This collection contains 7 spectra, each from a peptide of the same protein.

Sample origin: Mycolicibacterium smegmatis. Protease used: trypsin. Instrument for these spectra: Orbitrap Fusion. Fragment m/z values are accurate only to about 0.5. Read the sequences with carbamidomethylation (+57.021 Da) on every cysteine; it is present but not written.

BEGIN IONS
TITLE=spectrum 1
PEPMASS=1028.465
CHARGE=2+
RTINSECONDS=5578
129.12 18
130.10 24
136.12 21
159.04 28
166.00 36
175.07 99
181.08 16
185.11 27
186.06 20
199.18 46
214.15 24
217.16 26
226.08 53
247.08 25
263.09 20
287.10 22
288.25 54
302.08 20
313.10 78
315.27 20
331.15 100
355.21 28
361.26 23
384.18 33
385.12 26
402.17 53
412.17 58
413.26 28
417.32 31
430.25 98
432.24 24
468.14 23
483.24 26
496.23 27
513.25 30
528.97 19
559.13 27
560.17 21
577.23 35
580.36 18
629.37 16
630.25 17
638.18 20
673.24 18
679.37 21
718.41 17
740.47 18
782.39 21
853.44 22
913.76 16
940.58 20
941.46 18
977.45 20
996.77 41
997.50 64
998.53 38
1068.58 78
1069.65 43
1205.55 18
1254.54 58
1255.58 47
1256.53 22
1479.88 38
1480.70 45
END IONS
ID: DTNVM[Oxidation]PQWAGSSWYELR, 0.99
Assigned peaks: 175.07 [y1]; 288.25 [y2]; 417.32 [y3]; 580.36 [y4]; 853.44 [y6]; 940.58 [y7]; 997.50 [y8]; 1068.58 [y9]; 1254.54 [y10]; 1479.88 [y12]; 740.47 [y12^2]; 217.16 [b2]; 331.15 [b3]; 430.25 [b4]; 577.23 [b5]; 199.18 [b2-18]; 313.10 [b3-18]; 412.17 [b4-18]; 136.12 [immonium Y]; 159.04 [immonium W]; 998.53 [y8 isotope]; 1069.65 [y9 isotope]; 1255.58 [y10 isotope]

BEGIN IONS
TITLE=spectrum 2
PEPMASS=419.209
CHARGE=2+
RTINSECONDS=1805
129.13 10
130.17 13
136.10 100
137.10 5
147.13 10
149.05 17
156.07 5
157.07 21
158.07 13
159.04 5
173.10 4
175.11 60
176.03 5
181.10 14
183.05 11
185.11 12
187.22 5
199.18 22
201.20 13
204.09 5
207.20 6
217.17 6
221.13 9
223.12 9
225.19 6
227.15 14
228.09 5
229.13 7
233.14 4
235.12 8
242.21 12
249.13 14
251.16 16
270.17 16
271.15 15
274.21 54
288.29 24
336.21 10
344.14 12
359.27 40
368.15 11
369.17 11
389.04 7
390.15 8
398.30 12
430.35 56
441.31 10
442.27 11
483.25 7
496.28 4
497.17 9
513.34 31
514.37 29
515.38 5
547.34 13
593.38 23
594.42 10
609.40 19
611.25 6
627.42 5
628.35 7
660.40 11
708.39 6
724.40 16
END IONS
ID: EDYAALR, 0.99
Assigned peaks: 175.11 [y1]; 288.29 [y2]; 359.27 [y3]; 430.35 [y4]; 593.38 [y5]; 708.39 [y6]; 270.17 [y2-18]; 227.15 [b2-18]; 390.15 [b3-18]; 217.17 [a2]; 136.10 [immonium Y]; 594.42 [y5 isotope]

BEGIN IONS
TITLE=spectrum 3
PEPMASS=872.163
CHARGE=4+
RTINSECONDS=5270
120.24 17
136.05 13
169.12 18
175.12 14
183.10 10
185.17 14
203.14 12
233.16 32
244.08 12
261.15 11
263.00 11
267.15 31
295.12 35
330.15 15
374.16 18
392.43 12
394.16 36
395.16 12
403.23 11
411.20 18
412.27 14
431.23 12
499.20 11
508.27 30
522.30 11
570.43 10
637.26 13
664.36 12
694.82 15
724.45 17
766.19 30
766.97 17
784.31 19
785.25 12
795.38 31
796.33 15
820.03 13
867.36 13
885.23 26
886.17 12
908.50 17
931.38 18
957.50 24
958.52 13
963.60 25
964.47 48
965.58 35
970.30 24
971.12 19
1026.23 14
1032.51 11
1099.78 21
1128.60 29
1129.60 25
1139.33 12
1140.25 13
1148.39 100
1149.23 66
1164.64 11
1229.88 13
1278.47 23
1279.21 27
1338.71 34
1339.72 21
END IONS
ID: M[Oxidation]FVQDM[Oxidation]FPYPSGDGLHVGHPLGYIATDVYAR, 0.99
Assigned peaks: 175.12 [y1]; 508.27 [y4]; 724.45 [y6]; 795.38 [y7]; 908.50 [y8]; 1128.60 [y10]; 1338.71 [y12]; 885.23 [y16^2]; 970.30 [y18^2]; 1099.78 [y21^2]; 1148.39 [y22^2]; 1229.88 [y23^2]; 1278.47 [y24^2]; 295.12 [b2]; 394.16 [b3]; 522.30 [b4]; 637.26 [b5]; 784.31 [b6]; 931.38 [b7]; 267.15 [a2]; 136.05 [immonium Y]; 395.16 [b3 isotope]; 785.25 [b6 isotope]; 796.33 [y7 isotope]; 1129.60 [y10 isotope]; 1339.72 [y12 isotope]

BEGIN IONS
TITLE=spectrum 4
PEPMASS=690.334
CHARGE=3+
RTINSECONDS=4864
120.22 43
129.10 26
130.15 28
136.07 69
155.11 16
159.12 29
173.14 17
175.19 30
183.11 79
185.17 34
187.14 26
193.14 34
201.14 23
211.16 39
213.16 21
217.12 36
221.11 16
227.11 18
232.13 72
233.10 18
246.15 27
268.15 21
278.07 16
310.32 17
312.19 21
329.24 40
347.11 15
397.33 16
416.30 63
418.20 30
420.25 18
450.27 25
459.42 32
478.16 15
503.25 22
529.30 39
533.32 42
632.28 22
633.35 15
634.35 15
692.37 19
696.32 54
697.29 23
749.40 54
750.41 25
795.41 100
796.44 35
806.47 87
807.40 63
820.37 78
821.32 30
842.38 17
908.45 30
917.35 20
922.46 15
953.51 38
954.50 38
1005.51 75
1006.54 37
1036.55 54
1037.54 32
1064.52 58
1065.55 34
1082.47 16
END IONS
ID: QRYWGEPFPIVYDADGR, 0.99
Assigned peaks: 175.19 [y1]; 232.13 [y2]; 347.11 [y3]; 418.20 [y4]; 533.32 [y5]; 696.32 [y6]; 795.41 [y7]; 908.45 [y8]; 1005.51 [y9]; 503.25 [y9^2]; 634.35 [b4]; 820.37 [b6]; 917.35 [b7]; 459.42 [b7^2]; 1064.52 [b8]; 268.15 [b2-17]; 420.25 [a3]; 120.22 [immonium F]; 136.07 [immonium Y]; 159.12 [immonium W]; 697.29 [y6 isotope]; 796.44 [y7 isotope]; 821.32 [b6 isotope]; 1006.54 [y9 isotope]; 1065.55 [b8 isotope]

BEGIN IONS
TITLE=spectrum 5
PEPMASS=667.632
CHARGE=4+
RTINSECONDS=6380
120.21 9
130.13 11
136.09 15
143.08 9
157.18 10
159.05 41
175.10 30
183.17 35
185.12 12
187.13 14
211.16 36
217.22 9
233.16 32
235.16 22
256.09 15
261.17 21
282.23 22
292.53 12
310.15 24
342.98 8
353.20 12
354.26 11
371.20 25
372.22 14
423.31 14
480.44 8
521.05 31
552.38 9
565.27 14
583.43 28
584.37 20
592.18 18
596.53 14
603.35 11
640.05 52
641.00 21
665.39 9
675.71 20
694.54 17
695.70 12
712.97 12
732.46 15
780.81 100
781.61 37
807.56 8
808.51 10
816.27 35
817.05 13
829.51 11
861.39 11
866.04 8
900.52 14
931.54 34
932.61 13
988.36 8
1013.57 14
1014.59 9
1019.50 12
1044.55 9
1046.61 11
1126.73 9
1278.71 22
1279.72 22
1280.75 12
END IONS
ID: AAIEPLVLMVAPLAPHLAEELWKR, 0.99
Assigned peaks: 175.10 [y1]; 931.54 [y7]; 1044.55 [y8]; 1278.71 [y10]; 640.05 [y10^2]; 780.81 [y13^2]; 521.05 [y13^3]; 816.27 [y14^2]; 143.08 [b2]; 256.09 [b3]; 694.54 [b7]; 807.56 [b8]; 603.35 [b12^2]; 157.18 [y1-18]; 159.05 [immonium W]; 932.61 [y7 isotope]; 1279.72 [y10 isotope]

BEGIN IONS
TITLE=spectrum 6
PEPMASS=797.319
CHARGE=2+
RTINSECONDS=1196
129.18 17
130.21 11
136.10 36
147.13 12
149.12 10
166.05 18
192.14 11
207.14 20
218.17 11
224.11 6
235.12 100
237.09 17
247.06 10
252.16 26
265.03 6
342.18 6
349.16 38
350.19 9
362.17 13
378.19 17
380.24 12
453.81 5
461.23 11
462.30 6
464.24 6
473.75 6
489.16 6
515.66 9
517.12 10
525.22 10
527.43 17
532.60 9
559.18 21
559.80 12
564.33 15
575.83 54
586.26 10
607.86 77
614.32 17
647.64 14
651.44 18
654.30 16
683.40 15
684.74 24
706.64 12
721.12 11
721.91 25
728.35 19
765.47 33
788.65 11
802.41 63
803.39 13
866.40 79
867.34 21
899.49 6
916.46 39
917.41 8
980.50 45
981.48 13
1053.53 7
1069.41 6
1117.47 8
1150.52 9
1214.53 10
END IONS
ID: YTDPHNPDEM[Oxidation]CAK, 0.99
Assigned peaks: 147.13 [y1]; 218.17 [y2]; 378.19 [y3]; 525.22 [y4]; 654.30 [y5]; 866.40 [y7]; 980.50 [y8]; 1117.47 [y9]; 559.18 [y9^2]; 1214.53 [y10]; 607.86 [y10^2]; 265.03 [b2]; 380.24 [b3]; 614.32 [b5]; 728.35 [b6]; 1069.41 [b9]; 129.18 [y1-18]; 247.06 [b2-18]; 362.17 [b3-18]; 237.09 [a2]; 586.26 [a5]; 788.65 [prec-18^2]; 867.34 [y7 isotope]; 981.48 [y8 isotope]

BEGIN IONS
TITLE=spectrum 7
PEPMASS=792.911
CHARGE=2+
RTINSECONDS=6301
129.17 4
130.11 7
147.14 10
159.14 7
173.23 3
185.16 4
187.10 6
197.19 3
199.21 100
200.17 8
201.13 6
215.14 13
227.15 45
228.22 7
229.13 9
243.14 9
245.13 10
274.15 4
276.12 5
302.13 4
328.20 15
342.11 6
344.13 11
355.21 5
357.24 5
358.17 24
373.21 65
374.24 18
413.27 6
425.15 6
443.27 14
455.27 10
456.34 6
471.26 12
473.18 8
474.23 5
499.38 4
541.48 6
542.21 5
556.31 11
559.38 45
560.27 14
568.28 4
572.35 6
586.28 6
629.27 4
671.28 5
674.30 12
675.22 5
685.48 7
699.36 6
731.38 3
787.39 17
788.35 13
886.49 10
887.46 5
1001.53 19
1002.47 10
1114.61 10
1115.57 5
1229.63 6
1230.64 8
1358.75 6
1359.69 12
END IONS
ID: LLEDLDVLDWPEK, 0.99
Assigned peaks: 147.14 [y1]; 276.12 [y2]; 373.21 [y3]; 559.38 [y4]; 674.30 [y5]; 787.39 [y6]; 886.49 [y7]; 1001.53 [y8]; 1114.61 [y9]; 1229.63 [y10]; 1358.75 [y11]; 227.15 [b2]; 471.26 [b4]; 699.36 [b6]; 129.17 [y1-18]; 130.11 [y1-17]; 355.21 [y3-18]; 542.21 [y4-17]; 199.21 [a2]; 328.20 [a3]; 443.27 [a4]; 556.31 [a5]; 159.14 [immonium W]; 374.24 [y3 isotope]; 560.27 [y4 isotope]; 675.22 [y5 isotope]; 887.46 [y7 isotope]; 1002.47 [y8 isotope]; 1115.57 [y9 isotope]

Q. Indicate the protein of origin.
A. Leucine--tRNA ligase (leuS, A0R7H5).

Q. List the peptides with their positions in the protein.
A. MFVQDMFPYPSGDGLHVGHPLGYIATDVYAR (64-94), LLEDLDVLDWPEK (280-292), QRYWGEPFPIVYDADGR (511-527), DTNVMPQWAGSSWYELR (587-603), YTDPHNPDEMCAK (604-616), EDYAALR (816-822), AAIEPLVLMVAPLAPHLAEELWKR (846-869).

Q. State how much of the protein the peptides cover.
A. Coverage 13% (122/953 residues).